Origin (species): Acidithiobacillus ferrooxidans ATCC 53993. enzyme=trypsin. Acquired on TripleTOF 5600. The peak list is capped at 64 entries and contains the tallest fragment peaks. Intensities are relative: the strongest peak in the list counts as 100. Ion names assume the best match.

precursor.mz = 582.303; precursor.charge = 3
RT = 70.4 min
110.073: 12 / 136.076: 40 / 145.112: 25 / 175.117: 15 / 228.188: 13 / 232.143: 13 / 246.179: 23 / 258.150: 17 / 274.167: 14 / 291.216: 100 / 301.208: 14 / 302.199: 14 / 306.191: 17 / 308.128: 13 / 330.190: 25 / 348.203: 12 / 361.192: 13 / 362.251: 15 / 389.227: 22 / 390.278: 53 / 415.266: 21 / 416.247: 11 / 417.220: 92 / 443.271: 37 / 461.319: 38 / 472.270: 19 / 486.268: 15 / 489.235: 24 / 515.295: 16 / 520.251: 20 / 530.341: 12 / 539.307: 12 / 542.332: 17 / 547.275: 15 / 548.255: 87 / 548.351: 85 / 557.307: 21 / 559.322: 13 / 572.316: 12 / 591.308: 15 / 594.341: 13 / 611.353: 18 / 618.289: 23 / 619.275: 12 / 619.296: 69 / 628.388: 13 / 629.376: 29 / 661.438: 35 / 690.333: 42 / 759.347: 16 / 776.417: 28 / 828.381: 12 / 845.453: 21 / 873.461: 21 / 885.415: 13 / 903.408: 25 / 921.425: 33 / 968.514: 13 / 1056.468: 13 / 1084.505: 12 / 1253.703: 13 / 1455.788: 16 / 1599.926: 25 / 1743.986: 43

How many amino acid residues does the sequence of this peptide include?
Length: 15 residues.

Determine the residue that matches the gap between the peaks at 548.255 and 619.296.
Gap of 71.041 observed, consistent with residue mass 71.037 for alanine (A).

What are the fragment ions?
y1 +K[+144.1021] 291.216, y2 +V 390.278, y3 +A 461.319, y4 +S 548.351, y5 +L 661.438, b1 +[+144.1021]-S 232.143, b3 +GQ 417.220, b4 +M 548.255, b5 +A 619.296, b6 +A 690.333, b9 +SSG 921.425, b10 +Y 1084.505, y4-H2O 530.341, b7-H2O 759.347, b9-H2O 903.408, a3 389.227, Imm-Y 136.076

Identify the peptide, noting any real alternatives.
[+144.1021]-SGQMAASSGYLSAVK[+144.1021]
Probability: 99%
Other contenders: none

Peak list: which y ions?
y1, y2, y3, y4 and y5.

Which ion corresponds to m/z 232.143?
Peak m/z 232.143 -> b1: the first residue (S), charge 1+.

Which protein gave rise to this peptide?
ABC transporter substrate-binding protein (DN052_00915, A0A2W1K4U5), residues 201 to 215.

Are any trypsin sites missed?
None present.